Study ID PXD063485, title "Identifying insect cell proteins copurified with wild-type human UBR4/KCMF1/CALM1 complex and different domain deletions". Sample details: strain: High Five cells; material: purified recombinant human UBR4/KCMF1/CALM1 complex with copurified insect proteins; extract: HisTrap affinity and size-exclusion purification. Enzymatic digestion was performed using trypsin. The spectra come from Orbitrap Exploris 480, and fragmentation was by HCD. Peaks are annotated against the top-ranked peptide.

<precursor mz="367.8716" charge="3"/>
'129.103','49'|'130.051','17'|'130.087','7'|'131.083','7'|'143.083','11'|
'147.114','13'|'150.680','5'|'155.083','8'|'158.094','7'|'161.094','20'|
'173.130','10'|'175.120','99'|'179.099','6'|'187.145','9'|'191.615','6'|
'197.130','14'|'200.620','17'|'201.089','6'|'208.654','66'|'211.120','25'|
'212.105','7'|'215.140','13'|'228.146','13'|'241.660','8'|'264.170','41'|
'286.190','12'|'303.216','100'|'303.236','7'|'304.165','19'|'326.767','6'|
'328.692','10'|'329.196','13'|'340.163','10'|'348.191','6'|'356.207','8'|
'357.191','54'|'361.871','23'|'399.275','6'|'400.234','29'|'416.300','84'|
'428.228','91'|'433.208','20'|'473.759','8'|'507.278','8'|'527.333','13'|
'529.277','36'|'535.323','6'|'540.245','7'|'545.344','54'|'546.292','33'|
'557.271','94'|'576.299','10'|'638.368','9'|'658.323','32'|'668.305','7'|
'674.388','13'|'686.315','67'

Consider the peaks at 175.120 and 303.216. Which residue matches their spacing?
The gap equals 128.096 and corresponds to lysine (K), which has a residue mass of 128.095.

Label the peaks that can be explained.
| m/z | ion |
|---|---|
| 175.120 | y1 |
| 303.216 | y2 |
| 416.300 | y3 |
| 208.654 | y3(2+) |
| 545.344 | y4 |
| 674.388 | y5 |
| 228.146 | b2 |
| 357.191 | b3 |
| 179.099 | b3(2+) |
| 428.228 | b4 |
| 557.271 | b5 |
| 686.315 | b6 |
| 158.094 | y1-NH3 |
| 286.190 | y2-NH3 |
| 399.275 | y3-NH3 |
| 527.333 | y4-H2O |
| 264.170 | y4-H2O(2+) |
| 328.692 | y5-H2O(2+) |
| 507.278 | y8-NH3(2+) |
| 211.120 | b2-NH3 |
| 340.163 | b3-NH3 |
| 540.245 | b5-NH3 |
| 668.305 | b6-H2O |
| 329.196 | a3 |
| 400.234 | a4 |
| 529.277 | a5 |
| 658.323 | a6 |
| 361.871 | precursor-H2O(3+) |
| 201.089 | int. EA |

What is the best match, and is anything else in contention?
AREAEELKR (confidence 0.99)